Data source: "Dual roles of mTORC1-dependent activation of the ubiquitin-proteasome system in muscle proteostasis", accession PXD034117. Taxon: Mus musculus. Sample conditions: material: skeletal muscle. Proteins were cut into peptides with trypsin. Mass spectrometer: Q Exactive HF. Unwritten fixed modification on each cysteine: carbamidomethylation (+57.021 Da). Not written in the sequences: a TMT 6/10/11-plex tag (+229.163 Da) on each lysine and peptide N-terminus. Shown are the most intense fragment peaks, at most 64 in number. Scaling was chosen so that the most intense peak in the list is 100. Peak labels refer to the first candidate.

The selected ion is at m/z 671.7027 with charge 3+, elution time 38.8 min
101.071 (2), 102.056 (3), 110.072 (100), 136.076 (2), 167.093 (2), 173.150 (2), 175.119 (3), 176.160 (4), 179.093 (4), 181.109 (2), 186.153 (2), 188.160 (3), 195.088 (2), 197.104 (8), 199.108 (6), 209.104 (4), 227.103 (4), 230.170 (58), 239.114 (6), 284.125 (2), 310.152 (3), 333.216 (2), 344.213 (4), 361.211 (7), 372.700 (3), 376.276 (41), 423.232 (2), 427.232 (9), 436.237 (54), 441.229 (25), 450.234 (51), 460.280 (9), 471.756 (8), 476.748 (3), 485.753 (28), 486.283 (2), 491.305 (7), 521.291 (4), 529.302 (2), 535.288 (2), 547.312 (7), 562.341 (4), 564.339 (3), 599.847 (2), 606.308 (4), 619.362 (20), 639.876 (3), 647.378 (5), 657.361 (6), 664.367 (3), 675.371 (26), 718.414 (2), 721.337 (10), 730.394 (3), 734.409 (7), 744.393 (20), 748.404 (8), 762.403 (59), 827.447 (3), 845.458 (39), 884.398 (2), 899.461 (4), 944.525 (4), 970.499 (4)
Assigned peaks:
376.276: y1
491.305: y2
562.341: y3
619.362: y4
748.404: y5
845.458: y6
423.232: y6²⁺
944.525: y7
361.211: b1
460.280: b2
547.312: b3
675.371: b4
762.403: b5
899.461: b6
450.234: b6²⁺
970.499: b7
485.753: b7²⁺
535.288: b8²⁺
730.394: y5-H2O
827.447: y6-H2O
529.302: b3-H2O
657.361: b4-H2O
744.393: b5-H2O
441.229: b6-H2O²⁺
476.748: b7-H2O²⁺
333.216: a1
647.378: a4
734.409: a5
181.109: internal HA-CO
199.108: internal PE-CO
209.104: internal HA
227.103: internal PE
284.125: internal PEG
101.071: Q immonium
102.056: E immonium
110.072: H immonium
230.170: cleaved tag
Top hit: MVSQSHAVVPEGADK
Posterior probability: 99%
Competing matches: n/a
Elemental formula: C81[13C]8H147N21[15N]2O27S | Theoretical neutral mass: 2012.0767 Da | Intensity explained: 79% | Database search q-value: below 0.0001 | From protein: Macrophage mannose receptor 1 (Mrc1, Q61830) | Position in protein: 488-502 | Organism: Mus musculus | Observed mass: 2012.086 Da